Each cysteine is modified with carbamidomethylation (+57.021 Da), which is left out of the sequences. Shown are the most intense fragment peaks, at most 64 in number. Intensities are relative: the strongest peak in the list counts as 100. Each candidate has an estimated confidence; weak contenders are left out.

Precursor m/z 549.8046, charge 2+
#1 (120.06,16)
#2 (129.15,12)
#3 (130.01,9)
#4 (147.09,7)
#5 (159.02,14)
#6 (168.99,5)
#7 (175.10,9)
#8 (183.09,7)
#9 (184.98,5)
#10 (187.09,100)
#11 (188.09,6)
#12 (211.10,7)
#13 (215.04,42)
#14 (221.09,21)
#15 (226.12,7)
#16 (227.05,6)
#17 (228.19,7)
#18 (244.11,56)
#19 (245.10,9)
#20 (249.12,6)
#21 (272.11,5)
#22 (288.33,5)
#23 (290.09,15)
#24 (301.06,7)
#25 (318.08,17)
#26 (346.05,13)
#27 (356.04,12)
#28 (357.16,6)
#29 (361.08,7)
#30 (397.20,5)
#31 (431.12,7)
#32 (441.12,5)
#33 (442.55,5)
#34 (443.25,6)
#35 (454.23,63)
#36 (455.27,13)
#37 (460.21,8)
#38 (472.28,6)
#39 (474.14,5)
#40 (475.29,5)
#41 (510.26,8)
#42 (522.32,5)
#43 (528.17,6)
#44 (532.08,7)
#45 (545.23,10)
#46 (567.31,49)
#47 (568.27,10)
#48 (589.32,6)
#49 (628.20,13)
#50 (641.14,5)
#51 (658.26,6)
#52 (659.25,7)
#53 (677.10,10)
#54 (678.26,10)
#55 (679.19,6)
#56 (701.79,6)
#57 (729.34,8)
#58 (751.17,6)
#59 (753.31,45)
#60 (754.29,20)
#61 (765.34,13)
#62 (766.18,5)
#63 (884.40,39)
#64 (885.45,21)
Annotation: y1+ +K = 147.09; y2+ +P = 244.11; y3+ +L = 357.16; y4+ +P = 454.23; y5+ +L = 567.31; y6+ +W = 753.31; y7+ +M = 884.40; b2+ +DV = 215.04; b3+ +M = 346.05; b4+ +W = 532.08; y2-H2O+ = 226.12; a2+ = 187.09; a3+ = 318.08; imm. W = 159.02; y4+ M+1 = 455.27; y5+ M+1 = 568.27; y6+ M+1 = 754.29; y7+ M+1 = 885.45
Best hit: DVMWLPLPK - 0.99
PTMs: none | Formula: C53H83N11O12S | Calculated monoisotopic mass: 1097.5943 Da | Intensity explained: 59% | Bonds covered: 7 of 8 | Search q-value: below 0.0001 | Precursor neutral mass: 1097.595 Da | Order taken from the database: D1-V2

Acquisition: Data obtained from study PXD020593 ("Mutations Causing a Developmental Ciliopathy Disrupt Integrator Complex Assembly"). Species in the dataset: Drosophila melanogaster and Homo sapiens. Sample conditions: strain: S2. Protease: trypsin. These spectra were measured on Orbitrap Fusion. MS2 resolution: low (0.5 m/z tolerance).